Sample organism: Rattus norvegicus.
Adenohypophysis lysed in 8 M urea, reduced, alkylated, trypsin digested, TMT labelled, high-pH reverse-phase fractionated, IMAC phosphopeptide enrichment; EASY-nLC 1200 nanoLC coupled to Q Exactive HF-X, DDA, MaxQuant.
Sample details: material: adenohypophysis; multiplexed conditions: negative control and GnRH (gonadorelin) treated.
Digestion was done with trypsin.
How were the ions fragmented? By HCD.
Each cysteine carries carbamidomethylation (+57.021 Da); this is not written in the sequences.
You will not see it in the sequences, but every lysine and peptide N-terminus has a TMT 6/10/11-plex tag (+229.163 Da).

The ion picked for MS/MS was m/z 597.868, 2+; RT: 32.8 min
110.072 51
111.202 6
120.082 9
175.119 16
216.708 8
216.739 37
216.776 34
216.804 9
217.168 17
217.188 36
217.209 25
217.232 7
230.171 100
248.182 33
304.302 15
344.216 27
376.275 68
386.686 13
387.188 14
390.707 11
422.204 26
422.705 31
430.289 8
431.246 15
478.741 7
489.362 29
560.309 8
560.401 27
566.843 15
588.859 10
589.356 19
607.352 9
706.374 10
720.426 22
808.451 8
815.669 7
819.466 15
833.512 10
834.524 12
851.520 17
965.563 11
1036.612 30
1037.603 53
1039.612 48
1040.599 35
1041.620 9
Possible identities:
1. NSGFALK (very likely)
Mods: only the fixed ones; Theoretical neutral mass: 1193.7174 Da; Matched intensity: 35%; Cleavages seen: 5 of 6; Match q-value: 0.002; Measured neutral mass: 1193.721 Da
Assignments:
120.082	immonium F
230.171	tag ion
344.216	b1
376.275	y1
431.246	b2
489.362	y2
560.401	y3
588.859	p-H2O++
589.356	p-NH3++
706.374	b5
819.466	b6
833.512	y6-H2O
851.520	y6